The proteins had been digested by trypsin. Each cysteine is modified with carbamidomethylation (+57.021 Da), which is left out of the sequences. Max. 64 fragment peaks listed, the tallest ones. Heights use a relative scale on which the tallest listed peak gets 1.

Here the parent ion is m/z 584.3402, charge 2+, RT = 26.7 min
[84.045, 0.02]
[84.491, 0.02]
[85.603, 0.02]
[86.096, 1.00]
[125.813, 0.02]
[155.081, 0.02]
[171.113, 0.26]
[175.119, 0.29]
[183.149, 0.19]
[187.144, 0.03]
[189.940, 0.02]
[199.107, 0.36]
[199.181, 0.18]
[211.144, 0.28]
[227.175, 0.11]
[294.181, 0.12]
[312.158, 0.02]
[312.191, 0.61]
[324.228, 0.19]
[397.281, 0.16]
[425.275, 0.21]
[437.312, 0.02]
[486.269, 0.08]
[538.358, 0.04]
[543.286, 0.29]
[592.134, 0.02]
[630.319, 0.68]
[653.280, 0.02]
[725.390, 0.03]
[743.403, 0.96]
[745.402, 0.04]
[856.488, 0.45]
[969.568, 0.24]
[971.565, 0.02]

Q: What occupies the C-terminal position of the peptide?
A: Residue: arginine (R).

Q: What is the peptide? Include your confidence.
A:
#1 TPLIISGPVDR (99%)

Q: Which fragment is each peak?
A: Imm-L/I 86.096, y7 743.403, y6 630.319, b3 312.191, y8 856.488, b2 199.107, y1 175.119, y5 543.286, internal-PL 211.144, a2 171.113, y9 969.568, b4 425.275, internal-PL-CO 183.149, internal-PLI 324.228, internal-LI-CO 199.181, a4 397.281, b3-H2O 294.181, internal-LI 227.175, y4 486.269, b5 538.358, y7-H2O 725.390, internal-GP 155.081, internal-PLII 437.312

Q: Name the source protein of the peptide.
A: Protein translocase subunit SecA (secA, O25475, Helicobacter pylori), residues 228 to 238.